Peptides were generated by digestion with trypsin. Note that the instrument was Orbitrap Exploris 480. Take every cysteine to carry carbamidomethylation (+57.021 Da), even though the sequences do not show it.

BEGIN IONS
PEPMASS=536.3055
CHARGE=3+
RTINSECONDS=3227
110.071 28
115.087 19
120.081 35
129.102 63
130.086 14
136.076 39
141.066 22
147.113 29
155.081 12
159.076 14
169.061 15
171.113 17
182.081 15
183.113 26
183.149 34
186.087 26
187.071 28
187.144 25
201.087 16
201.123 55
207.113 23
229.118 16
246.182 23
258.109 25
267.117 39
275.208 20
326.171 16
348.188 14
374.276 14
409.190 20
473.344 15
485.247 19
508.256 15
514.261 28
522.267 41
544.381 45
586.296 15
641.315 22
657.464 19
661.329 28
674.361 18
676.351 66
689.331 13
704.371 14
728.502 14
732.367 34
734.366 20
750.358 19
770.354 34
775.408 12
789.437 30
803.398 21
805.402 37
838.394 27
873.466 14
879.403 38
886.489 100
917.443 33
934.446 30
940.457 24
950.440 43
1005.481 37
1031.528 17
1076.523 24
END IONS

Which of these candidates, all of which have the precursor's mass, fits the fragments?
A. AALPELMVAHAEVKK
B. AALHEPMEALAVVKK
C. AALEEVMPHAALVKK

(B)

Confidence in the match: firm, 99%
Annotated peaks:
- 129.102: y1-H2O
- 544.381: y5
- 950.440: b9
- 522.267: b5
- 879.403: b8
- 147.113: y1
- 110.071: immonium H
- 275.208: y2
- 657.464: y6
- 115.087: a2
- 750.358: b7
- 473.344: y4
- 728.502: y7
- 130.086: y1-NH3
- 374.276: y3